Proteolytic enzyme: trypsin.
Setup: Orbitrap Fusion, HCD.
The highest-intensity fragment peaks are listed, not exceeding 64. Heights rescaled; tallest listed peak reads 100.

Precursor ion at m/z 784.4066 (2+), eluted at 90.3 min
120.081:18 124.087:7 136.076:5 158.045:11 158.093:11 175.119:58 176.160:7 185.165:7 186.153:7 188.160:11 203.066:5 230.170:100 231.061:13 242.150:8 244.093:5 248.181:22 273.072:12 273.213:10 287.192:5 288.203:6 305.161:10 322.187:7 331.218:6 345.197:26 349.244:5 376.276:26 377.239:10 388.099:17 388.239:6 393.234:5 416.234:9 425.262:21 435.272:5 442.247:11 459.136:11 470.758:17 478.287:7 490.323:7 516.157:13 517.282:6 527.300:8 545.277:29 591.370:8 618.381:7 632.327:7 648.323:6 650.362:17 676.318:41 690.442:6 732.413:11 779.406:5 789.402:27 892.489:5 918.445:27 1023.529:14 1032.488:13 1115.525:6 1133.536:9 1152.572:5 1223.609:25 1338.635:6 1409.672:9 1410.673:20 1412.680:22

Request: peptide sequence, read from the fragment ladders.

Precursor record: m/z 784.4066 | charge 2+ | neutral mass 1566.799 Da.

In the y series, reading runs from the C-terminus and begins at water plus a proton (19.018):
y1 175.119: +156.101 = R
y2 322.187: +147.068 = F
y3 435.272: +113.085 = L/I
y5 650.362: +215.090 = maybe N + T, or Q + S; order not shown
y6 779.406: +129.044 = E
y7 892.489: +113.083 = L/I
y8 1023.529: +131.040 = M
y9 1152.572: +129.043 = E
y10 1223.609: +71.037 = A
Delta (MH+ - last y): 344.20 = D with the terminal +229.16

In the b series, reading runs from the N-terminus and begins at a proton (1.007):
b1 345.197: +344.190 = D with the terminal +229.16
b2 416.234: +71.037 = A
b3 545.277: +129.043 = E
b4 676.318: +131.041 = M
b5 789.402: +113.084 = L/I
b6 918.445: +129.043 = E
b7 1032.488: +114.043 = N
b8 1133.536: +101.048 = T
(MH+ - H2O) less the final b ion: 416.26 = an open gap

Calculated mass 1566.791 Da; matched peptide (tmt)-DAEMIENTLFR. Note that the steps do not separate L from I.

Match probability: 99%
Ion assignments:
- intact tag, 230.170
- y1+, 175.119
- b4+, 676.318
- b3+, 545.277
- b5+, 789.402
- b6+, 918.445
- b1+, 345.197
- y10+, 1223.609
- imm. F, 120.081
- y5+, 650.362
- y8+, 1023.529
- b7+, 1032.488
- y1-NH3+, 158.093
- y2-NH3+, 305.161
- b2+, 416.234
- b8+, 1133.536
- y2+, 322.187
- b8-H2O+, 1115.525
- a3+, 517.282
- a2+, 388.239
- a4+, 648.323
- y7+, 892.489
- internal EN, 244.093
- y3+, 435.272
- y9+, 1152.572
- y6+, 779.406